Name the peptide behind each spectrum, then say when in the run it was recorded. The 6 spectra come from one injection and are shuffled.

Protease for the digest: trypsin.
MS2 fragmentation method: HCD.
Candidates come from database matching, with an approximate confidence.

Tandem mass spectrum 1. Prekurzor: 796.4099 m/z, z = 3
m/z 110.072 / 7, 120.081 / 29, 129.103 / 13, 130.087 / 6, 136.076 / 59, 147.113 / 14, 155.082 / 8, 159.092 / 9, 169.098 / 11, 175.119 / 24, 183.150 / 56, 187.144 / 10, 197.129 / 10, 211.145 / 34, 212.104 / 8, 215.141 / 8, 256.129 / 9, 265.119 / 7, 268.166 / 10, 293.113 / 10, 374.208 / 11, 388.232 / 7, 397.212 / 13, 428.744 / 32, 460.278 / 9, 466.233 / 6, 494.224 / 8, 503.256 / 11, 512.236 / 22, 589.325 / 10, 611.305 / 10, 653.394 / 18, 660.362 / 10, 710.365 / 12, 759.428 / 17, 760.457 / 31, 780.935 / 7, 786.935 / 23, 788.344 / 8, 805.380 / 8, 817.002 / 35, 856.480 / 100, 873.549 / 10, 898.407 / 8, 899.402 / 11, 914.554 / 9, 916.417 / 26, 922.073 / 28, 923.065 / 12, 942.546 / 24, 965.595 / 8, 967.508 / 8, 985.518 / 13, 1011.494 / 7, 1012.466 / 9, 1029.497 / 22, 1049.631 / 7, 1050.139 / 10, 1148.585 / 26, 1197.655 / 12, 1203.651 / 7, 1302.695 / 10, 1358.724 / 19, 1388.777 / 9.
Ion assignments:
147.113: y1 +K
460.278: y4 +DVV
589.325: y5 +E
759.428: y7 +GL
856.480: y8 +P
428.744: y8^2
985.518: y9 +E
1148.585: y10 +Y
1358.724: y12 +PI
215.141: b2 +IT
916.417: b8
1029.497: b9 +L
129.103: y1-18
130.087: y1-17
967.508: y9-18
197.129: b2-18
268.166: b3-18
898.407: b8-18
1011.494: b9-18
187.144: a2
155.082: int(PG)
183.150: int(LP-28)
211.145: int(LP)
265.119: int(YE-28)
293.113: int(YE)
374.208: int(PIY)
397.212: int(EPGL)
512.236: int(PGLED)
611.305: int(PGLEDV)
136.076: imm. Y
159.092: imm. W
Assignment: ITAWNSDQLPIYEPGLEDVVK
Chance of being right: 0.99
Elution time: 64.2 minutes

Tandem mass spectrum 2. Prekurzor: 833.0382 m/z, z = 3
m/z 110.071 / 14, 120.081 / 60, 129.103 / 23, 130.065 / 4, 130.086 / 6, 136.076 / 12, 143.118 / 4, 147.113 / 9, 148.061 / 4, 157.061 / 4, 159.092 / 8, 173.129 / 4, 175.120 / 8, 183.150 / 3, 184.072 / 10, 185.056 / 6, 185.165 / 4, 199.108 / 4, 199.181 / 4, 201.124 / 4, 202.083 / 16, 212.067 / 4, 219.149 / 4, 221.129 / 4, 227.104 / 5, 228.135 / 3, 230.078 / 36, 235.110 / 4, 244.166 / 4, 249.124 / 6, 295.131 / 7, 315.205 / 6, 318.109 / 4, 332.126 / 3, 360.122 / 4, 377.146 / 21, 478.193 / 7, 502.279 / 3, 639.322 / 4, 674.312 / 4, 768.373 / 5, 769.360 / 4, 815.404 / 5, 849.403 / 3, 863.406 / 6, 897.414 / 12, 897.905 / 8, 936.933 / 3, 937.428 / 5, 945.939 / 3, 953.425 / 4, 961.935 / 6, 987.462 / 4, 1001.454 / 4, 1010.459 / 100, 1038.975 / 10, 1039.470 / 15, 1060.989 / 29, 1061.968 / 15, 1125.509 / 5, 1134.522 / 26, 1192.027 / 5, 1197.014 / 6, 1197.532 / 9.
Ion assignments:
148.061: y1 +E
295.131: y2 +F
639.322: y10^2
768.373: y12^2 +EE
897.414: y14^2 +EE
961.935: y15^2 +E
1010.459: y16^2 +P
1060.989: y17^2 +T
1134.522: y18^2 +F
1192.027: y19^2 +D
230.078: b2 +ND
377.146: b3 +F
478.193: b4 +T
953.425: y15-17^2
1001.454: y16-18^2
1125.509: y18-18^2
212.067: b2-18
360.122: b3-17
202.083: a2
199.108: int(TP)
221.129: int(FT-28)
227.104: int(PE)
249.124: int(FT)
120.081: imm. F
159.092: imm. W
Assignment: NDFTPEEEEEVRRENAWAFE
Chance of being right: 0.99
Elution time: 46.2 minutes

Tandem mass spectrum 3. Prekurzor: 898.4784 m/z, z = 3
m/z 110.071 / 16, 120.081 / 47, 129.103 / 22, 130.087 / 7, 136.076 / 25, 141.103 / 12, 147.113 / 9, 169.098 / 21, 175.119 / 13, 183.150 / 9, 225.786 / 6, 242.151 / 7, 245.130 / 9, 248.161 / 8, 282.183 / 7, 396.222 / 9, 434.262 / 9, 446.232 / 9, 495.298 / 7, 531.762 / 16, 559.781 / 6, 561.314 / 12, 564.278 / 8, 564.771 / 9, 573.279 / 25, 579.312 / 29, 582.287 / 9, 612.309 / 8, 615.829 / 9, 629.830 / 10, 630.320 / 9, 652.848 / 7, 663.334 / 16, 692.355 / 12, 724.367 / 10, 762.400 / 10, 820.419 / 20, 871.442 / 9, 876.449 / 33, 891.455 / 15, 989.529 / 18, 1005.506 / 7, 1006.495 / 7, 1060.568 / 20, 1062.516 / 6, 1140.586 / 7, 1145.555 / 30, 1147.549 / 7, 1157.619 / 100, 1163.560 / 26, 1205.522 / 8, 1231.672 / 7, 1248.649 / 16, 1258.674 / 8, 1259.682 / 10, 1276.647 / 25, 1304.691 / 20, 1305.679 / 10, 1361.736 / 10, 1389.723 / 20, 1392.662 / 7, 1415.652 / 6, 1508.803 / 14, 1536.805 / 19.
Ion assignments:
147.113: y1 +K
248.161: y2 +T
434.262: y4 +SV
663.334: y6 +ND
762.400: y7 +V
876.449: y8 +N
989.529: y9 +I
1060.568: y10 +A
1157.619: y11 +P
579.312: y11^2
1304.691: y12 +F
652.848: y12^2
561.314: b4
692.355: b5 +M
820.419: b6 +Q
891.455: b7 +A
446.232: b7^2
1005.506: b8 +N
1062.516: b9 +G
531.762: b9^2
1163.560: b10 +T
582.287: b10^2
1276.647: b11 +L
1389.723: b12 +L
1536.805: b13 +F
129.103: y1-18
130.087: y1-17
1140.586: y11-17
1145.555: b10-18
573.279: b10-18^2
629.830: b11-18^2
630.320: b11-17^2
1248.649: a11
1361.736: a12
1508.803: a13
141.103: int(PA-28)
169.098: int(PA)
245.130: int(FP)
282.183: int(PAI)
396.222: int(PAIN)
495.298: int(PAINV)
120.081: imm. F
136.076: imm. Y
Assignment: RLYQMQANGTLLFPAINVNDSVTK
Chance of being right: 0.99
Elution time: 55.4 minutes

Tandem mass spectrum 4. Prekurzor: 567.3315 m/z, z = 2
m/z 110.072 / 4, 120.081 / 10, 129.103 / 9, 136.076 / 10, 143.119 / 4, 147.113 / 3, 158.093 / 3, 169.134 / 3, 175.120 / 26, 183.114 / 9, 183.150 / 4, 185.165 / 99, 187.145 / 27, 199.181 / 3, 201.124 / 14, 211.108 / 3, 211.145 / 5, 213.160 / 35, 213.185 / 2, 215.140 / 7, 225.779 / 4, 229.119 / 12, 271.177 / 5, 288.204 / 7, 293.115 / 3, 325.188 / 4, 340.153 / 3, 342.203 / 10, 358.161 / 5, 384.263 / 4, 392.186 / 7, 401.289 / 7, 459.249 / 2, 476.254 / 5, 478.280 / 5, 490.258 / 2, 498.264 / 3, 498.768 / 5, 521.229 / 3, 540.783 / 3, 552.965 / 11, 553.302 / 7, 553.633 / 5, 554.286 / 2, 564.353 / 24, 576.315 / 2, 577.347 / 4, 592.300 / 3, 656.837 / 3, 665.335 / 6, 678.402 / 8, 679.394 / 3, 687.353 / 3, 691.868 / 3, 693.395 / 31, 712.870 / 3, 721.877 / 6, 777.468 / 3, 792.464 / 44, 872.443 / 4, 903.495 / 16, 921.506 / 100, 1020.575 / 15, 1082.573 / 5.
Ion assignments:
175.120: y1 +R
288.204: y2 +L
401.289: y3 +L
564.353: y4 +Y
693.395: y5 +E
792.464: y6 +V
921.506: y7 +E
1020.575: y8 +V
213.160: b2 +LV
342.203: b3 +E
158.093: y1-17
271.177: y2-17
384.263: y3-17
903.495: y7-18
185.165: a2
201.124: int(VE-28)
211.108: int(VE-18)
229.119: int(VE)
293.115: int(EY)
340.153: int(EVE-18)
358.161: int(EVE)
392.186: int(VEY)
521.229: int(EVEY)
136.076: imm. Y
Assignment: LVEVEYLLR
Chance of being right: 0.99
Elution time: 51.1 minutes

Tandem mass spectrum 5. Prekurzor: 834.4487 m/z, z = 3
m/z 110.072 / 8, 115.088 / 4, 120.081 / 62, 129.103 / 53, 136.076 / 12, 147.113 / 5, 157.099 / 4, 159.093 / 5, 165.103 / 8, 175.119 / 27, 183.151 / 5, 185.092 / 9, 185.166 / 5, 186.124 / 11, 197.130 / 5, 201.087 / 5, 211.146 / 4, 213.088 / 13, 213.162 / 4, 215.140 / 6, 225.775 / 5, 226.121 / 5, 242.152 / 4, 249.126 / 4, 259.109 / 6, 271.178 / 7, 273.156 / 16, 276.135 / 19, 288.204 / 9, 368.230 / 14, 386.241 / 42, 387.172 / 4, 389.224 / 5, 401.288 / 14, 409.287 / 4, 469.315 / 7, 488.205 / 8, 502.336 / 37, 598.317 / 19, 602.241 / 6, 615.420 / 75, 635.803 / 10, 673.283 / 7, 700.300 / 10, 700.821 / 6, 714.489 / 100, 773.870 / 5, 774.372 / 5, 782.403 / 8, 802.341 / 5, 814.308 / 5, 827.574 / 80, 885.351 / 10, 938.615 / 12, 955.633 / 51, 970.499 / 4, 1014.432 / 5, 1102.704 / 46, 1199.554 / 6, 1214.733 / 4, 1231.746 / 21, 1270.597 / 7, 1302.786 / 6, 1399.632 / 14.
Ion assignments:
175.119: y1 +R
288.204: y2 +I
401.288: y3 +I
502.336: y4 +T
615.420: y5 +L
714.489: y6 +V
827.574: y7 +L
955.633: y8 +Q
1102.704: y9 +F
1231.746: y10 +E
1302.786: y11 +A
273.156: b3 +SGK
386.241: b4 +L
242.152: b5^2 +P
598.317: b6 +D
782.403: b8 +PS
1199.554: b12
1270.597: b13 +A
635.803: b13^2
1399.632: b14 +E
271.178: y2-17
938.615: y8-17
469.315: y8-18^2
368.230: b4-18
157.099: int(PS-28)
183.151: int(LP-28)
185.092: int(PS)
185.166: int(LV-28)
186.124: int(GK)
197.130: int(LT-18)
201.087: int(AE)
211.146: int(LP)
213.088: int(PD)
213.162: int(LV)
215.140: int(LT)
276.135: int(FQ)
602.241: int(PSSTDN)
120.081: imm. F
Assignment: SGKLPDPSSTDNAEFQLVLTIIR
Chance of being right: 0.99
Elution time: 66.7 minutes

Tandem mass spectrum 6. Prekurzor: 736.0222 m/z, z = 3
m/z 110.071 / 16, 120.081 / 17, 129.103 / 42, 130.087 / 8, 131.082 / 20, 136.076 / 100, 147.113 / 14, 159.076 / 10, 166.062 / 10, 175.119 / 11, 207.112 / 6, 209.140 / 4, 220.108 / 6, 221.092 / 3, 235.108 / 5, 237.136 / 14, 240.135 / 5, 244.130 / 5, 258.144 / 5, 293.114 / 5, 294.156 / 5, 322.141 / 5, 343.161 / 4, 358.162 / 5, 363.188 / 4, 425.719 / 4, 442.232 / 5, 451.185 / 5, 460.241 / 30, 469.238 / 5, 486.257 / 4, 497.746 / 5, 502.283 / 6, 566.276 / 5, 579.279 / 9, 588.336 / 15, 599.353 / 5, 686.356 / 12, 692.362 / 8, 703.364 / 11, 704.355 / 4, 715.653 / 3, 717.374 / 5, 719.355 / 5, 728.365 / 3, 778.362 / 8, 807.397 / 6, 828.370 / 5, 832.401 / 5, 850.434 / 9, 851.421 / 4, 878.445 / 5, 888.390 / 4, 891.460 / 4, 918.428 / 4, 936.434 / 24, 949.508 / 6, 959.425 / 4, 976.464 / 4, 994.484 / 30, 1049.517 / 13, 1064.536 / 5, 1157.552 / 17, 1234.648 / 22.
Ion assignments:
147.113: y1 +K
363.188: y3 +SE
460.241: y4 +P
588.336: y5 +K
703.364: y6 +D
850.434: y7 +F
425.719: y7^2
469.238: y8^2 +S
994.484: y9 +G
497.746: y9^2
1157.552: y10 +Y
878.445: y15^2
159.076: b2 +SA
322.141: b3 +Y
451.185: b4 +E
579.279: b5 +K
692.362: b6 +L
807.397: b7 +D
936.434: b8 +E
1049.517: b9 +I
129.103: y1-18
130.087: y1-17
258.144: y2-18
442.232: y4-18
918.428: b8-18
131.082: a2
207.112: int(AY-28)
221.092: int(YG)
235.108: int(AY)
244.130: int(DK)
293.114: int(YE)
358.162: int(LDE)
486.257: int(EKLD)
120.081: imm. F
136.076: imm. Y
Assignment: SAYEKLDEIYGSFDKPSEK
Chance of being right: 0.99
Elution time: 39.9 minutes